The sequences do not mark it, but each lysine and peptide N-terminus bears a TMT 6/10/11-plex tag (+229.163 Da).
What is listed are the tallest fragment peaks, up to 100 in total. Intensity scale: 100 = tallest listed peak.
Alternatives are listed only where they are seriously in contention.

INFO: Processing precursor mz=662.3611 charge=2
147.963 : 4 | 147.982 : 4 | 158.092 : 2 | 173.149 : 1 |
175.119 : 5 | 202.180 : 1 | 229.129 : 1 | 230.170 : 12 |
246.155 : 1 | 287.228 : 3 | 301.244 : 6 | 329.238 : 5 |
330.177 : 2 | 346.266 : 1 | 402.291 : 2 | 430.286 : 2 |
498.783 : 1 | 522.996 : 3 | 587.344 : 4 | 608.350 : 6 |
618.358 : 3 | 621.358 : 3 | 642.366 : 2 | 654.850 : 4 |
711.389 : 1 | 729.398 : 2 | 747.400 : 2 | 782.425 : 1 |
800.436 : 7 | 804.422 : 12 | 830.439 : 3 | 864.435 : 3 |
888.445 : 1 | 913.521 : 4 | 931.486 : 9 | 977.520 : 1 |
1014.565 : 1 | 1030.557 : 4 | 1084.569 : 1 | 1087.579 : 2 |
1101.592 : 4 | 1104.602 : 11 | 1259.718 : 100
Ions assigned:
175.12: y1 +R
246.16: y2 +A
618.36: y6
747.40: y7 +E
329.24: b1 +V
430.29: b2 +T
864.44: b6
977.52: b7 +L
158.09: y1-17
229.13: y2-17
330.18: y3-17
729.40: y7-18
830.44: y8-64
931.49: y9-64
642.37: b4-64
800.44: b6-64
913.52: b7-64
1014.57: b8-64
301.24: a1
402.29: a2
230.17: cleaved tag
ID: VTM[Oxidation]ESALTAR - very strong, 99%
PTMs: oxidation on M3 | Theoretical neutral mass: 1322.7067 Da | Precursor error: +0.7 ppm | Bond coverage: 8 of 9 | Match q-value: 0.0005 | Order taken from the database: S5-A6

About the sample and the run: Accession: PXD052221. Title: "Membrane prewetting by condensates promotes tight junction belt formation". The specimen is from Canis lupus familiaris. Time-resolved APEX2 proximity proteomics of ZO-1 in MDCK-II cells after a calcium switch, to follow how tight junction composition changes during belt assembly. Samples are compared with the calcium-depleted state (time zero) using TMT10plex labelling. Protein cleavage by trypsin. Run on Orbitrap Fusion Lumos.